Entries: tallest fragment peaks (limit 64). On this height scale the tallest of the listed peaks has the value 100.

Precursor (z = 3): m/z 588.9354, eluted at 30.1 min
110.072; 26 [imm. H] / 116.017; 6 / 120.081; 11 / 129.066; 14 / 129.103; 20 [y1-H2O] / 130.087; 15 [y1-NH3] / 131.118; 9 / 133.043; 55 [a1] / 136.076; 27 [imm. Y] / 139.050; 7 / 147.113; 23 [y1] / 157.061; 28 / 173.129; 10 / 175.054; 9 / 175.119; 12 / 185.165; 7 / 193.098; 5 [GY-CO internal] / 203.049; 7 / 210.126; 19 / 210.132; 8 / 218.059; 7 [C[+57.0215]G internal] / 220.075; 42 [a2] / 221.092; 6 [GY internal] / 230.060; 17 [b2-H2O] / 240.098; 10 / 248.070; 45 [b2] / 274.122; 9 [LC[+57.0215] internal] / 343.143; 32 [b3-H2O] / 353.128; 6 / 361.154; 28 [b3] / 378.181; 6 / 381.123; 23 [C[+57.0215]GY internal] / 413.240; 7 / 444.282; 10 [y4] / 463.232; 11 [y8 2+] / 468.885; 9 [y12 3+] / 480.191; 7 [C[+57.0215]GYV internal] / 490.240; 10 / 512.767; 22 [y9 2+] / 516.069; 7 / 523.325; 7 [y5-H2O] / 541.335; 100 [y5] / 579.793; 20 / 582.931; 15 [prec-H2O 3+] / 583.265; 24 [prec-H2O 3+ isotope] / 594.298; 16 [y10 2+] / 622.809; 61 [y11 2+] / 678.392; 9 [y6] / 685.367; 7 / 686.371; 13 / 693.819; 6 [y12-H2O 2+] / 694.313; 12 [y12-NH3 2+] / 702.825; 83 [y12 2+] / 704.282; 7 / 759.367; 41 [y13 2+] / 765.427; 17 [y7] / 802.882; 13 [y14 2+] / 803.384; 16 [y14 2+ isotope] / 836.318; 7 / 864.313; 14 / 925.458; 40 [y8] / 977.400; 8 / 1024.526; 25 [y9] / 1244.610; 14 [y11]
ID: C[+57.0215]SLC[+57.0215]GYVC[+57.0215]SHPPSLK
Confidence in the match: 99%
Not ruled out: none
Modifications: carbamidomethylation on C1, carbamidomethylation on C4 and carbamidomethylation on C8
Molecular formula: C74H117N21O23S3
Monoisotopic mass: 1763.7793 Da
Bond coverage: 12 of 14
Measured neutral mass: 1763.784 Da
Stretches of unproven order: P12-L14

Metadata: The sample comes from Homo sapiens. Experimental condition: strain: U2OS; material: cells; method: Q Exactive HF; fraction: F5. The peptides result from digestion with trypsin. MS/MS fragmentation: HCD.